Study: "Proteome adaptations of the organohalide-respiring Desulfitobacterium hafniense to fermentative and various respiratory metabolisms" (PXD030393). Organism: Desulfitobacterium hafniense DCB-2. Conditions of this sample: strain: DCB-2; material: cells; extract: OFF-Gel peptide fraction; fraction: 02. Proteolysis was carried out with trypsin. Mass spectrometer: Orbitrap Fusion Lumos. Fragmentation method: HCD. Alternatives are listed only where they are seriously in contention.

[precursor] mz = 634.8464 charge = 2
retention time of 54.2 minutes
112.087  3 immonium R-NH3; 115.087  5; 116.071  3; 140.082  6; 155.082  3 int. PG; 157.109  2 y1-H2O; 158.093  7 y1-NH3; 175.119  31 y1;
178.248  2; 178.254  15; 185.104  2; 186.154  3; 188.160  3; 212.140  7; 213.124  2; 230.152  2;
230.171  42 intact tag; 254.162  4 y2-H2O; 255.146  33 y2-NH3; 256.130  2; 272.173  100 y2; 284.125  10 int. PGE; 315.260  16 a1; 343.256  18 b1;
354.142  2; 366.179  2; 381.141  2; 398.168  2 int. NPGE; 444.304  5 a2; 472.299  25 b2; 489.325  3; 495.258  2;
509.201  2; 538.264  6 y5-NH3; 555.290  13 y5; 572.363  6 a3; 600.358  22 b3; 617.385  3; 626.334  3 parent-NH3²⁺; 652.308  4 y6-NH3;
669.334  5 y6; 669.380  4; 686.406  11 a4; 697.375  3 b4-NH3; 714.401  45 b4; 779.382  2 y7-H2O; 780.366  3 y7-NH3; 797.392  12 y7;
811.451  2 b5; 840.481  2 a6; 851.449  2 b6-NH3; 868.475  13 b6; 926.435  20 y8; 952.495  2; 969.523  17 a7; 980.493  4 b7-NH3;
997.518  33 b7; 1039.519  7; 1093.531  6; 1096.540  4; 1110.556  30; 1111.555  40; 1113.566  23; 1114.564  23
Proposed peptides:
- [+229.1629]-IEQNPGEPR (0.99)
PTMs: a TMT 6/10/11-plex tag on the N-terminus
Theoretical neutral mass: 1267.6724 Da
Share of listed intensity explained: 72%
Precursor neutral mass: 1267.678 Da